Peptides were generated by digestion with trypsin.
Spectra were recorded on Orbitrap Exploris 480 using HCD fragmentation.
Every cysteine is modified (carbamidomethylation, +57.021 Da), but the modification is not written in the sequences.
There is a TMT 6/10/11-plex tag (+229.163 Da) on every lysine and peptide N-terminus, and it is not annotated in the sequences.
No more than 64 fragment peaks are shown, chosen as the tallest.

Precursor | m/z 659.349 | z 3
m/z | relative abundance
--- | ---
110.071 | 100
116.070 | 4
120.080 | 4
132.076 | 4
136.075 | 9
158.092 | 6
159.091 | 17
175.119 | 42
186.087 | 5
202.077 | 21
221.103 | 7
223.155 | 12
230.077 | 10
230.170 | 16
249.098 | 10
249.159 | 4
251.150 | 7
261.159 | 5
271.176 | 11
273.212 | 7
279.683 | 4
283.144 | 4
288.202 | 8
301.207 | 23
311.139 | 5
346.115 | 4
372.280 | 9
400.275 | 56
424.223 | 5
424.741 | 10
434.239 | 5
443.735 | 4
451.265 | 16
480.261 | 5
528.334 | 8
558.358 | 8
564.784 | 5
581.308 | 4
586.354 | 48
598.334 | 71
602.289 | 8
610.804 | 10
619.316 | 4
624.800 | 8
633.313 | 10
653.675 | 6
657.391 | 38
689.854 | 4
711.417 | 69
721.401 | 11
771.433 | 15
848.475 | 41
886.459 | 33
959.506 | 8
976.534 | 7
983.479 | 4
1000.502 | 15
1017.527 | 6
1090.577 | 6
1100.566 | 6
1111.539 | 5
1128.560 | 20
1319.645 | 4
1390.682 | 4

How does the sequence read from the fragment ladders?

Since the precursor at m/z 659.349 has charge 3+, its neutral mass is 1975.025 Da.

y ions, from the C-terminus, starting at water plus a proton (19.018):
y1 175.119: +156.101 = R
y2 288.202: +113.083 = L/I
y3 451.265: +163.063 = Y
y4 598.334: +147.069 = F
y5 711.417: +113.083 = L/I
y6 848.475: +137.058 = H
y7 976.534: +128.059 = Q
y8 1090.577: +114.043 = N
y10 1319.645: +229.068 = possibly D + N (order not shown)
y11 1390.682: +71.037 = A
Whole peptide (MH+) minus the last y ion: 585.35 = a gap, not read here

The b series is read from the N-terminus and starts from a proton (1.007):
b1 301.207: +300.200 = A with the terminal +229.16
b2 400.275: +99.068 = V
b3 586.354: +186.079 = W
b4 657.391: +71.037 = A
b5 771.433: +114.042 = N
b6 886.459: +115.026 = D
b7 1000.502: +114.043 = N
b8 1128.560: +128.058 = Q

The peptide AVWANDNQHIFYIR is the match, with a theoretical mass of 1975.027 Da. The mass differences alone cannot distinguish L from I.

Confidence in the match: confident
Explained peaks: imm H (110.071), y4 (598.334), y5 (711.417), b2 (400.275), b3 (586.354), y1 (175.119), y6 (848.475), b4 (657.391), b6 (886.459), b1 (301.207), b8 (1128.560), imm W (159.091), y3 (451.265), intact tag (230.170), b7 (1000.502), b5 (771.433), internal HI-CO (223.155), y2-NH3 (271.176), y6++ (424.741), b9++ (633.313), internal ND (230.077), a2 (372.280), imm Y (136.075), b9-NH3++ (624.800), y7-NH3 (959.506), a3 (558.358), y2 (288.202), y7 (976.534), a1 (273.212), internal HI (251.150), y8 (1090.577), y1-NH3 (158.092), prec-NH3+++ (653.675), a8 (1100.566), y3-NH3 (434.239), b8-NH3 (1111.539), internal IF (261.159), internal IFY (424.223), internal FY (311.139), y7-NH3++ (480.261), internal AN (186.087), imm F (120.080), y10 (1319.645), b10++ (689.854), internal FY-CO (283.144), y4-NH3 (581.308), b7-NH3 (983.479), y11 (1390.682)